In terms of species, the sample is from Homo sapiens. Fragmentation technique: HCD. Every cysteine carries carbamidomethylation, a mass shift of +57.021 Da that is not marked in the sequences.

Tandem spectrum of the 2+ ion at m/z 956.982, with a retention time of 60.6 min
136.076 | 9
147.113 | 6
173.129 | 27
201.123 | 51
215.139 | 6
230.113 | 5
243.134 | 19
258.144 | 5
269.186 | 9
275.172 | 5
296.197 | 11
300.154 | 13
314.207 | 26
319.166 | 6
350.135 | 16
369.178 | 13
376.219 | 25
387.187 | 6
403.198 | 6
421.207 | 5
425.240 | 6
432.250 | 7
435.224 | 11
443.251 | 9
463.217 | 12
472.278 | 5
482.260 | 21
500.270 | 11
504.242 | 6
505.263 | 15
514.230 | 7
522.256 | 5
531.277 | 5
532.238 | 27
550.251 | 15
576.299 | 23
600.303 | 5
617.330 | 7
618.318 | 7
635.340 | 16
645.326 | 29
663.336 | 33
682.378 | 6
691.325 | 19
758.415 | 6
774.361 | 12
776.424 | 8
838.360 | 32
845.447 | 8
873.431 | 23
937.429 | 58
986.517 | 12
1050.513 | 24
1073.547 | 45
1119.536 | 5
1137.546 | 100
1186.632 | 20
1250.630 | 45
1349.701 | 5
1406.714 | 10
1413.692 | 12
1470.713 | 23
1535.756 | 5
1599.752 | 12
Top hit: SLIEGYISIVM[Oxidation]DAETQK
Estimated confidence: 99%
Molecular formula: C83H137N19O30S
Share of listed intensity explained: 86%
Backbone bonds with an ion: 15 of 16
Protein match: Cytosolic arginine sensor for mTORC1 subunit 1 (CASTOR1, Q8WTX7)
Order taken from the database: S1-L2
Annotation:
136.076 | 9 (Y immonium)
147.113 | 6 (y1+)
173.129 | 27 (a2+)
201.123 | 51 (b2+)
215.139 | 6 (internal IE-CO)
230.113 | 5 (internal TQ)
243.134 | 19 (internal IE)
258.144 | 5 (y2-NH3+)
269.186 | 9 (?)
275.172 | 5 (y2+)
296.197 | 11 (b3-H2O+)
300.154 | 13 (internal IEG)
314.207 | 26 (b3+)
319.166 | 6 (?)
350.135 | 16 (internal EGY)
369.178 | 13 (?)
376.219 | 25 (y3+)
387.187 | 6 (?)
403.198 | 6 (?)
421.207 | 5 (internal GYIS)
425.240 | 6 (b4-H2O+)
432.250 | 7 (?)
435.224 | 11 (?)
443.251 | 9 (b4+)
463.217 | 12 (internal IEGY)
472.278 | 5 (a5+)
482.260 | 21 (b5-H2O+)
500.270 | 11 (b5+)
504.242 | 6 (?)
505.263 | 15 (y4+)
514.230 | 7 (?)
522.256 | 5 (?)
531.277 | 5 (?)
532.238 | 27 (?)
550.251 | 15 (?)
576.299 | 23 (y5+)
600.303 | 5 (?)
617.330 | 7 (?)
618.318 | 7 (?)
635.340 | 16 (a6+)
645.326 | 29 (b6-H2O+)
663.336 | 33 (b6+)
682.378 | 6 (?)
691.325 | 19 (y6+)
758.415 | 6 (b7-H2O+)
774.361 | 12 (y7-CH4SO+)
776.424 | 8 (b7+)
838.360 | 32 (y7+)
845.447 | 8 (b8-H2O+)
873.431 | 23 (y8-CH4SO+)
937.429 | 58 (y8+)
986.517 | 12 (y9-CH4SO+)
1050.513 | 24 (y9+)
1073.547 | 45 (y10-CH4SO+)
1119.536 | 5 (y10-H2O+)
1137.546 | 100 (y10+)
1186.632 | 20 (y11-CH4SO+)
1250.630 | 45 (y11+)
1349.701 | 5 (y12-CH4SO+)
1406.714 | 10 (y13-CH4SO+)
1413.692 | 12 (y12+)
1470.713 | 23 (y13+)
1535.756 | 5 (y14-CH4SO+)
1599.752 | 12 (y14+)